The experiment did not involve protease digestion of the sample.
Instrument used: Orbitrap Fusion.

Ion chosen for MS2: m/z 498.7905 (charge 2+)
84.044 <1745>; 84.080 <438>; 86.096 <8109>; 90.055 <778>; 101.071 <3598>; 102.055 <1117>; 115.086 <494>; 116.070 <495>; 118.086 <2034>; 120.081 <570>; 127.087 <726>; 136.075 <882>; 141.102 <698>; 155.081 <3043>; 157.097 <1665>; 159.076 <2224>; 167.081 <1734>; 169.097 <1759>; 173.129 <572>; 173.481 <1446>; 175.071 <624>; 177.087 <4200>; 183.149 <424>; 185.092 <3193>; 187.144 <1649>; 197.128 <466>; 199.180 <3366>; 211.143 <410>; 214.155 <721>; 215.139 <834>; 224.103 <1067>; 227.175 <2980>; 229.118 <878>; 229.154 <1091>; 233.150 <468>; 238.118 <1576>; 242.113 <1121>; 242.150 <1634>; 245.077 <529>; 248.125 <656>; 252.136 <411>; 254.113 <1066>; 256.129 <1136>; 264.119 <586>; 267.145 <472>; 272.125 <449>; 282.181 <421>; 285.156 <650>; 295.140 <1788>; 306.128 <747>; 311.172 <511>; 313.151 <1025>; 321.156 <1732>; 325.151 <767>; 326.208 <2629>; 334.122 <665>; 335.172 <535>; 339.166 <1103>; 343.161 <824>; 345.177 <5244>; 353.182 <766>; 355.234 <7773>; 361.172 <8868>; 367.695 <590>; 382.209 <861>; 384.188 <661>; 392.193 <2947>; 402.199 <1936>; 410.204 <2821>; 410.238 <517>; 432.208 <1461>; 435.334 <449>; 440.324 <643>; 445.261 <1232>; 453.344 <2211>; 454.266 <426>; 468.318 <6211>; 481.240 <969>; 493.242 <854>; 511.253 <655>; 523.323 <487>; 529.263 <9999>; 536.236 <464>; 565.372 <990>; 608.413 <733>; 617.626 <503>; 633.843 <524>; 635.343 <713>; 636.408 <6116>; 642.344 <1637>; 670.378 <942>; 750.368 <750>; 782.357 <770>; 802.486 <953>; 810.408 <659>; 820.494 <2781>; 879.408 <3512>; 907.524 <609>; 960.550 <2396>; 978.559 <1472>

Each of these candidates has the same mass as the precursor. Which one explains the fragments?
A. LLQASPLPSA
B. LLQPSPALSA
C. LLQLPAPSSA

Answer: C
Matched b and y ions stand at 7 for A, 7 for B and 14 for C.

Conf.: 0.99
Labelled peaks: 90.055 [y1], 177.087 [y2], 264.119 [y3], 361.172 [y4], 432.208 [y5], 529.263 [y6], 642.344 [y7], 227.175 [b2], 355.234 [b3], 468.318 [b4], 565.372 [b5], 636.408 [b6], 820.494 [b8], 907.524 [b9], 159.076 [y2-H2O], 343.161 [y4-H2O], 511.253 [y6-H2O], 802.486 [b8-H2O], 199.180 [a2], 440.324 [a4], 608.413 [a6], 141.102 [PA-CO internal], 157.097 [PS-CO internal], 167.081 [PS-H2O internal], 169.097 [PA internal], 175.071 [SS internal], 183.149 [LP-CO internal], 185.092 [PS internal], 211.143 [LP internal], 214.155 [LQ-CO internal], 238.118 [APS-H2O internal], 242.150 [LQ internal], 254.113 [PSS-H2O internal], 256.129 [APS internal], 272.125 [PSS internal], 282.181 [LPA internal], 353.182 [PAPS internal], 410.238 [QLPA internal], 84.044 [Imm-Q-NH3], 86.096 [Imm-L/I], 101.071 [Imm-Q]